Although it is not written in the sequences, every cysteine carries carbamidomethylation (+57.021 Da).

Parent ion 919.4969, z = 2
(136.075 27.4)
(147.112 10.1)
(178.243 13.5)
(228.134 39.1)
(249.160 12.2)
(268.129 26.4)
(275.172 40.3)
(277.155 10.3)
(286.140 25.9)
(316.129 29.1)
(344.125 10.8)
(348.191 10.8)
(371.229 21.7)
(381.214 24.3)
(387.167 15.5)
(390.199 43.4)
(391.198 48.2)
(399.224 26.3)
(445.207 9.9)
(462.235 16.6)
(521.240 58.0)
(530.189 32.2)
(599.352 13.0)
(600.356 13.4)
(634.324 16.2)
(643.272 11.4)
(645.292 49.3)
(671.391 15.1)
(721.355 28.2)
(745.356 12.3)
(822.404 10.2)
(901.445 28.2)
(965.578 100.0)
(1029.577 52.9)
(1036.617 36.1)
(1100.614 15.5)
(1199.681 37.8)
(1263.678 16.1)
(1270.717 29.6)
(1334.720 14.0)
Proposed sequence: INYLAYAPE(+14.02)IAAVM(+15.99)LR - very low
Precursor neutral mass: 1836.979 Da
Fragment matches: y9-64 965.578, y9 1029.577, b3 391.198, b2 228.134, y11-64 1199.681, y10-64 1036.617, y12-64 1270.717, b6-17 721.355, imm(Y) 136.075, internal E(+14.02)IAA 399.224, internal NYLA 462.235, y11 1263.678, y10 1100.614, y12 1334.720, internal YLA 348.191

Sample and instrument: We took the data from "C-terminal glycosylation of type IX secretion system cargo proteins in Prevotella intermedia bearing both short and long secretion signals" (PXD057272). Origin (species): Prevotella intermedia ATCC 25611 = DSM 20706. Sample conditions: strain: ATCC 25611; medium: brain-heart infusion and tryptic soy broth with hemin, vitamin K and cysteine; time: 24 h growth. The sample was digested using trypsin. Spectrometer: Orbitrap Fusion Lumos.